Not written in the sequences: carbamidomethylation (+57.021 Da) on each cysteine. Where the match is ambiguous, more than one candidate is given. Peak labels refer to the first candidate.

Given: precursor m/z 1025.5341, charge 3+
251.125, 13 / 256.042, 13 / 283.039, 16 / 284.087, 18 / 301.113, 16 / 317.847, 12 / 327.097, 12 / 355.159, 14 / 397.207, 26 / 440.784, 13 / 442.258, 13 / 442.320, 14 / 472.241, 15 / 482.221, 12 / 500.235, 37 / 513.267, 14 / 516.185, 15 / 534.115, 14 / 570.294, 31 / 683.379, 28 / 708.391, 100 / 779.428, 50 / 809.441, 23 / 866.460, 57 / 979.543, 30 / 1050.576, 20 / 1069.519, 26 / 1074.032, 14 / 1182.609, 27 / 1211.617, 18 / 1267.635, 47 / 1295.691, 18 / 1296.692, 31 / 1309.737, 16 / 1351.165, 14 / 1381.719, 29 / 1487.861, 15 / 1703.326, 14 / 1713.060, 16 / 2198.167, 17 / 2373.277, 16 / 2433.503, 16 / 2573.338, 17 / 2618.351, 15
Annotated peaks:
284.09 → b3-H2O
301.11 → internal GQD
397.21 → y3
472.24 → a5
482.22 → b5-H2O
500.24 → b5
570.29 → internal PVIME
683.38 → internal PVIMEI
708.39 → y6
779.43 → y7
809.44 → b8
866.46 → y8
979.54 → y9
1050.58 → y10
1069.52 → b10
1182.61 → b11
1267.64 → y12
1295.69 → b12
Candidate peptides:
1. EN[+0.9840]GVVPVIMEILGQDVLGCALSAPLTSYK | leaning
Measured neutral mass: 3073.580 Da

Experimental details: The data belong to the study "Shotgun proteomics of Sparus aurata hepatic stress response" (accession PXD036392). Material from Sparus aurata was analysed. Conditions of this sample: material: liver; trial: net handling; time: 45 days. Cleaved with trypsin. The instrument was Q Exactive.